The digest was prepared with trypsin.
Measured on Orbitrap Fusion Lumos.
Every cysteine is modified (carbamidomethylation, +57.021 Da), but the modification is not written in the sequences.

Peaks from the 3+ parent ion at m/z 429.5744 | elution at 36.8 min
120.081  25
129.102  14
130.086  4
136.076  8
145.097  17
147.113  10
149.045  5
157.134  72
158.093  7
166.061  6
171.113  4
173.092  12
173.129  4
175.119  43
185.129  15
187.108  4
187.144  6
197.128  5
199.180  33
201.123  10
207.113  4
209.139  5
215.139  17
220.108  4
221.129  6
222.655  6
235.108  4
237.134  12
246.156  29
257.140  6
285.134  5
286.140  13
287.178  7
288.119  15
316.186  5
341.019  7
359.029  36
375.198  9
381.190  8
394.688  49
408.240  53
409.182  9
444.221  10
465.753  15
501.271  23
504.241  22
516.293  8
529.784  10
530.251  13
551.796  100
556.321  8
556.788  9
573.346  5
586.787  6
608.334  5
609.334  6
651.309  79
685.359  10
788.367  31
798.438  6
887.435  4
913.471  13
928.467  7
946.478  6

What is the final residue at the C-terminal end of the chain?
R, that is, arginine.

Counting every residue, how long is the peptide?
11 residues in total.

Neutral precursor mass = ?
Mass (neutral) 1285.701 Da, computed as (m/z − 1.00728) × 3.

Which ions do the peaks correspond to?
a2 = 157.134, y1-NH3 = 158.093, y1 = 175.119, b2 = 185.129, y3++ = 222.655, y4++ = 287.178, TAD internal = 288.119, y6++ = 408.240, y7++ = 465.753, y8++ = 501.271, y9++ = 551.796, y4-NH3 = 556.321, y4 = 573.346, y10++ = 608.334, y5-NH3 = 685.359, y7-NH3 = 913.471

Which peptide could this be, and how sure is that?
#1 AITADLEELRR [0.99]

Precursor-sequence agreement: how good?
Against the calculated m/z of 429.5736, the error is +1.8 ppm.

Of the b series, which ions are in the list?
b2.

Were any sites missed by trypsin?
Missed after R10; count 1.

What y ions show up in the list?
y1, y3, y4, y6, y7, y8, y9 and y10.